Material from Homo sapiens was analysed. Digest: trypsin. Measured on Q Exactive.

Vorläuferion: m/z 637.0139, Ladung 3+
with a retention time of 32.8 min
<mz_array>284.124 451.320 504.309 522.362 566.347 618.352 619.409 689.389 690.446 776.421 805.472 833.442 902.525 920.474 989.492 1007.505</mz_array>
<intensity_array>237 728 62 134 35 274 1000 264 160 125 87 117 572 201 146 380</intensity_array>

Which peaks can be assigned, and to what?
y1 = 451.320, y3 = 619.409, y4 = 690.446, y5 = 805.472, y6 = 902.525, b3 = 504.309, b4 = 618.352, b5 = 689.389, b6 = 776.421, b7 = 833.442, b8 = 920.474, b9 = 1007.505, b9-H2O = 989.492, internal PDA = 284.124

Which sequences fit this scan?
[TMTpro]-GAANASGSSPDAPAK[TMTpro], probability 0.99

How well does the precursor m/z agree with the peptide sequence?
The error is 0.0 ppm relative to the theoretical m/z of 637.0139.

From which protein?
Triple functional domain protein (TRIO, O75962), residues 2421 to 2435.